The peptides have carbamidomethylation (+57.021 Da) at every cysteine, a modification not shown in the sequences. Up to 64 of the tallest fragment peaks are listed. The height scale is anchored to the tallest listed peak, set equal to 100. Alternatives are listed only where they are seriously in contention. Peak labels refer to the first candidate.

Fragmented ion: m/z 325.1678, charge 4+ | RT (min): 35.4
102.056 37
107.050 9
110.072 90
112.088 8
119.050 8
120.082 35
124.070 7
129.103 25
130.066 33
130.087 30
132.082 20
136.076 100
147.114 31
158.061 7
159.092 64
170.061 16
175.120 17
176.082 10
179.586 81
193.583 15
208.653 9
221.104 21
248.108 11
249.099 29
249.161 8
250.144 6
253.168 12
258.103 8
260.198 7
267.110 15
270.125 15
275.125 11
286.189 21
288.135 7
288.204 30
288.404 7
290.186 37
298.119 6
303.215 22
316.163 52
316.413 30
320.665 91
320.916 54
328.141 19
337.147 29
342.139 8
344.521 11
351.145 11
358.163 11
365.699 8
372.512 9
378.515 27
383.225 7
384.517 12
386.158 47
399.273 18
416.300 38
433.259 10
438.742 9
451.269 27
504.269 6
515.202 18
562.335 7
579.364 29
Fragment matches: 102.056 -> a1+ | 110.072 -> immonium H | 112.088 -> immonium R-NH3 | 129.103 -> y1-H2O+ | 130.087 -> y1-NH3+ | 136.076 -> immonium Y | 147.114 -> y1+ | 159.092 -> immonium W | 193.583 -> b3-H2O++ | 208.653 -> y3++ | 249.099 -> b2-H2O+ | 258.103 -> b4-H2O++ | 267.110 -> b2+ | 275.125 -> int(HH) | 286.189 -> y2-NH3+ | 290.186 -> y4++ | 303.215 -> y2+ | 320.665 -> precursor-H2O++++ | 320.916 -> precursor-H2O++++ 13C | 344.521 -> y7+++ | 351.145 -> b5-H2O++ | 383.225 -> y5++ | 384.517 -> b8+++ | 386.158 -> b3-H2O+ | 399.273 -> y3-NH3+ | 416.300 -> y3+ | 433.259 -> int(YLR) | 438.742 -> y6-H2O++ | 515.202 -> b4-H2O+ | 562.335 -> y4-NH3+ | 579.364 -> y4+
Best candidate: EHHEWYLRK [very strong]
Molecular formula: C60H84N18O15
Mass error: +4.4 ppm
Share of listed intensity explained: 60%
Backbone bonds with an ion: 6 of 8
From protein: 3-oxo-5-alpha-steroid 4-dehydrogenase 1 (SRD5A1, P18405)
Position in protein: 235-243
Organism: Homo sapiens
Neutral mass: 1296.642 Da
Order taken from the database: E1-H2, H3-E4

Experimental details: The sample is from Homo sapiens. The sample: method: Q Exactive, LC-MS/MS. Proteins were cut into peptides with trypsin. Fragmentation mode: HCD.